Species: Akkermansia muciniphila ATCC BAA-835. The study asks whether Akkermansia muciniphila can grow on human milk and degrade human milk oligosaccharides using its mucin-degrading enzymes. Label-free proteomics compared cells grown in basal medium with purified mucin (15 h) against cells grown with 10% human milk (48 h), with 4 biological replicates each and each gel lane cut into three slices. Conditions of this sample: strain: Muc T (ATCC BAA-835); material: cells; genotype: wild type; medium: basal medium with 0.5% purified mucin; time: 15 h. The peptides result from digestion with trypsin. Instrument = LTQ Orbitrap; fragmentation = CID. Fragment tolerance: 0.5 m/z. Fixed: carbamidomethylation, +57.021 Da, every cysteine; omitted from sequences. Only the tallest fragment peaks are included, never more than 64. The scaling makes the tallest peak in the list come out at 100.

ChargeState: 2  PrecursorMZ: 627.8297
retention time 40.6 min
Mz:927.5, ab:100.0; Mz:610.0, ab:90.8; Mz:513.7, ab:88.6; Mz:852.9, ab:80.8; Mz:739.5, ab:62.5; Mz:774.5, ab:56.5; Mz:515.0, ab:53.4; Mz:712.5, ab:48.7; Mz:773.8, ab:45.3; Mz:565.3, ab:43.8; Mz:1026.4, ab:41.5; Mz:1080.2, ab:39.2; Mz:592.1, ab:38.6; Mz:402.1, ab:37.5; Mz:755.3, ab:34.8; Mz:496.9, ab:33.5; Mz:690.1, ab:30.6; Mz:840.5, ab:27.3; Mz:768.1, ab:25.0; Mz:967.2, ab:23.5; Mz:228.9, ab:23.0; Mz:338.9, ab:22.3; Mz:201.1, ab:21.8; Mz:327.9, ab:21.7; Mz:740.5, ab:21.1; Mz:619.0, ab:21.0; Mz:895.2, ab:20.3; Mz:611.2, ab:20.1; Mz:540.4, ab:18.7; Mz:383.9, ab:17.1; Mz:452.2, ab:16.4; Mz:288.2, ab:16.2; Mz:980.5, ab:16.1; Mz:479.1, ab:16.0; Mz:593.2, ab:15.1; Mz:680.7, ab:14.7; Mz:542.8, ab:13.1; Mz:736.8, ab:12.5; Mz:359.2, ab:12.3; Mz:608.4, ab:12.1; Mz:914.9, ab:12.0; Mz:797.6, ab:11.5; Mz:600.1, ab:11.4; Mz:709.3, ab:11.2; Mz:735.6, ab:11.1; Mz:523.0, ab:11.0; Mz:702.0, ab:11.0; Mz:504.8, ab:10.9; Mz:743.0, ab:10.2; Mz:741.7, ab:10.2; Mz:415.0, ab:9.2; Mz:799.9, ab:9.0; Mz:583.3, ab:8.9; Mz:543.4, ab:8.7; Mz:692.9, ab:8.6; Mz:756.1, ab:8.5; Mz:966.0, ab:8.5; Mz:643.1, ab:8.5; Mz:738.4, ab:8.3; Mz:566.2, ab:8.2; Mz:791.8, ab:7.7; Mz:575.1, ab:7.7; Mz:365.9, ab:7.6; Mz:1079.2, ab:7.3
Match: DIVSQFYNIR, probability 0.99
Modified residues: none | Bond coverage: 8 of 9 | Organism: Akkermansia muciniphila | Observed mass: 1253.645 Da | Stretches of unproven order: D1-I2
Matched peaks:
m/z 927.5: y(7)
m/z 513.7: y(8)²⁺
m/z 712.5: y(5)
m/z 565.3: y(4)
m/z 1026.4: y(8)
m/z 1080.2: b(9)
m/z 402.1: y(3)
m/z 690.1: b(6)
m/z 840.5: y(6)
m/z 967.2: b(8)
m/z 228.9: b(2)
m/z 201.1: a(2)
m/z 327.9: b(3)
m/z 288.2: y(2)
m/z 415.0: b(4)
m/z 566.2: y(4) 13C